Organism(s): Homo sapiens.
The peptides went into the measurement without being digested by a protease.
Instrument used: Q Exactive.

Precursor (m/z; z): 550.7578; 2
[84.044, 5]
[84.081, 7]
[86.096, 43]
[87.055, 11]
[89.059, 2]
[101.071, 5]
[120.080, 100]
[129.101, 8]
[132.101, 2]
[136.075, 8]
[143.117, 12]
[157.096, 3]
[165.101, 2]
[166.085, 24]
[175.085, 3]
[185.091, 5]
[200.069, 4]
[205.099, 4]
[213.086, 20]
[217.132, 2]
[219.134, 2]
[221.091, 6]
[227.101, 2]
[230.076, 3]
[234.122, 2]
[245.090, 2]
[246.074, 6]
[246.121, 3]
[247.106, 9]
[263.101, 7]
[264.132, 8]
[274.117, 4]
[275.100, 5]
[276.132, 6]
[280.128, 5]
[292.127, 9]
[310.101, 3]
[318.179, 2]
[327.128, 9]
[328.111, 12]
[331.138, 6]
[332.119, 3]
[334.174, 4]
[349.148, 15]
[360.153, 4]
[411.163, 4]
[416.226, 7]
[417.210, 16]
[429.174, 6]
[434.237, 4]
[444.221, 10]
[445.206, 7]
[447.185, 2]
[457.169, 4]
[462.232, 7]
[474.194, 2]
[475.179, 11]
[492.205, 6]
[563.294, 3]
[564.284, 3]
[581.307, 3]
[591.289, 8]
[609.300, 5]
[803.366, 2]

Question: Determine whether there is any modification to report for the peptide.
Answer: Modifications to report: none.

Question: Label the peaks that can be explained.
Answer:
166.085,y1
280.128,y2
492.205,y4
292.127,b2
349.148,b3
462.232,b4
609.300,b5
263.101,y2-NH3
474.194,y4-H2O
475.179,y4-NH3
274.117,b2-H2O
275.100,b2-NH3
331.138,b3-H2O
332.119,b3-NH3
444.221,b4-H2O
445.206,b4-NH3
591.289,b5-H2O
803.366,b7-H2O
101.071,a1
264.132,a2
434.237,a4
581.307,a5
185.091,int(PD-CO)
213.086,int(PD)
221.091,int(YG)
230.076,int(DN)
318.179,int(GIF)
327.128,int(PDN)
334.174,int(YGI)
360.153,int(FPD)
84.044,immonium Q-NH3
86.096,immonium L/I
87.055,immonium N
120.080,immonium F
136.075,immonium Y

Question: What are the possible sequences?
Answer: QYGIFPDNF [0.99]

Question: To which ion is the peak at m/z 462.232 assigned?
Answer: Ion: b4. m/z: 462.232. Corresponds to the first 4 residues (QYGI), charge 1+.

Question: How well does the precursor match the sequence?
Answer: From the calculated m/z, 550.7560, an error of +3.3 ppm follows.

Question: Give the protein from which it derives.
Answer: Small ribosomal subunit protein mS27 (MRPS27, Q92552), residues 134 to 142.

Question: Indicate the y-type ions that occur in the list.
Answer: y1, y2 and y4.